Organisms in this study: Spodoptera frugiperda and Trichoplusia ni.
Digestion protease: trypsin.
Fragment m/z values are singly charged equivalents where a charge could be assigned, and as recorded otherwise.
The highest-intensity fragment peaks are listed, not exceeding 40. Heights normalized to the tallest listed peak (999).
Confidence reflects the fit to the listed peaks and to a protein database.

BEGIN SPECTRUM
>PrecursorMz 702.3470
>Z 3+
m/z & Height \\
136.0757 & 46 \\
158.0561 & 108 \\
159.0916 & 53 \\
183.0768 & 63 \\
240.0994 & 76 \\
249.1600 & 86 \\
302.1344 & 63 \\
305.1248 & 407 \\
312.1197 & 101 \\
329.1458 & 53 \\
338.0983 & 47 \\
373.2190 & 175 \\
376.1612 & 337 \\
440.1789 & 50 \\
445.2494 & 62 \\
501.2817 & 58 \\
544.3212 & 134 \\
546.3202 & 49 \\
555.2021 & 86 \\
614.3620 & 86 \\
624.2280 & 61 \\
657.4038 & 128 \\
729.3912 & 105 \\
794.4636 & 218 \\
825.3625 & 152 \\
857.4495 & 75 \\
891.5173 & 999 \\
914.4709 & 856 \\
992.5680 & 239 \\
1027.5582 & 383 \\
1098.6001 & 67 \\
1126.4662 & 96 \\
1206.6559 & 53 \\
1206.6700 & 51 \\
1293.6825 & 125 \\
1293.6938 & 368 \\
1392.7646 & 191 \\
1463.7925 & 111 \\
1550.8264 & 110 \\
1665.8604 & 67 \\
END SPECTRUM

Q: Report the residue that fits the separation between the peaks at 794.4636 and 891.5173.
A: The step is 97.0537; proline (P) has residue mass 97.0528 and matches it.

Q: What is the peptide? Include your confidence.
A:
  [Gln->pyro-Glu]-QAEQDSAVSDVTPHIVNVGR: 0.99

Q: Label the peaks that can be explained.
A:
b(2): 183.0768
internal VSD: 302.1344
b(3): 312.1197
internal AEQ: 329.1458
b(4): 440.1789
y(4): 445.2494
y(5): 544.3212
y(10)^2: 546.3202
b(5): 555.2021
b(6)-H2O: 624.2280
y(6): 657.4038
y(7): 794.4636
y(8): 891.5173
y(9): 992.5680
y(11): 1206.6559
y(12): 1293.6938
y(13): 1392.7646
y(14): 1463.7925
y(15): 1550.8264
y(16): 1665.8604